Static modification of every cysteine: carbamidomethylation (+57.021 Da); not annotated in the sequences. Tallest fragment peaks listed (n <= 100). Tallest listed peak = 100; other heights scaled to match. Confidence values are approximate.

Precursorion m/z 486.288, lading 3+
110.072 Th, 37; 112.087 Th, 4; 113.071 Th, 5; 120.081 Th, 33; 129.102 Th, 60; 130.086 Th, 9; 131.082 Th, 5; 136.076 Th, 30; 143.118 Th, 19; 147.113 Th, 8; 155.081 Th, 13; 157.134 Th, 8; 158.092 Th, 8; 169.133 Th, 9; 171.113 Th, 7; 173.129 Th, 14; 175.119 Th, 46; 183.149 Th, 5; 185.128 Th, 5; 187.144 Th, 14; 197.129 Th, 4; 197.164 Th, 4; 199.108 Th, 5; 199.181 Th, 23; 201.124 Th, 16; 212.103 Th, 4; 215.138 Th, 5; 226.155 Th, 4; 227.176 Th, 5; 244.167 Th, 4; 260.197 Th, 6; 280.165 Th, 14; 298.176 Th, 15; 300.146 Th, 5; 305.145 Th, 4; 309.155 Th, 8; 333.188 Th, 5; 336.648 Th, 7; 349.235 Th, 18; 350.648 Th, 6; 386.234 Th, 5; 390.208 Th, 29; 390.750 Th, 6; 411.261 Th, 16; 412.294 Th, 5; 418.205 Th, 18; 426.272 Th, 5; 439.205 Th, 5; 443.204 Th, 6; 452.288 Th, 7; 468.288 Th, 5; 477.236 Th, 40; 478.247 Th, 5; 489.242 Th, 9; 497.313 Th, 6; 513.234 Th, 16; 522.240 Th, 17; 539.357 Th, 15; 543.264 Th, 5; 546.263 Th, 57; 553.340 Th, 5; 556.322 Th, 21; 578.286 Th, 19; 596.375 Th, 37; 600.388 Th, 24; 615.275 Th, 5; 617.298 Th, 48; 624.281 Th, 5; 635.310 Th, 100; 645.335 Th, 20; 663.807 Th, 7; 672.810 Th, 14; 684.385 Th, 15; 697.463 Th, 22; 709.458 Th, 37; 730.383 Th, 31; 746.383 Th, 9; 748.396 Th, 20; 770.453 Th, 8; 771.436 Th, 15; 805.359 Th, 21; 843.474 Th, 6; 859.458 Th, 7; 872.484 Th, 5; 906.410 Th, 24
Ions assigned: y7 at 635.310, y7-H2O at 617.298, y1 at 175.119, y5 at 477.236, b6 at 596.375, b7 at 709.458, y8-H2O at 730.383, y4 at 390.208, y8 at 748.396, a2 at 143.118, y6 at 578.286, int(PTVL) at 411.261, int(PTV) at 298.176, int(PTV-H2O) at 280.165, y1-NH3 at 158.092, y7-H2O++ at 309.155, b2 at 171.113, y9-H2O at 843.474, b5 at 497.313, y3 at 333.188, int(VKPT) at 426.272, immonium R-NH3 at 112.087
Suggested sequence: AVKPTVLIGTSGTGR
Reliability: near certain
Molecular formula: C63H113N19O20; Calculated monoisotopic mass: 1455.8409 Da; Bonds covered: 10 of 14; Measured neutral mass: 1455.842 Da

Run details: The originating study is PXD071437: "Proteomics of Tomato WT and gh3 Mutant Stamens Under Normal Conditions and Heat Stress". The sample was sourced from Solanum lycopersicum. Sample details: strain: Micro-Tom; material: stamens from 10 mm floral buds. The protein sample was treated with trypsin for digestion. These spectra were measured on Q Exactive.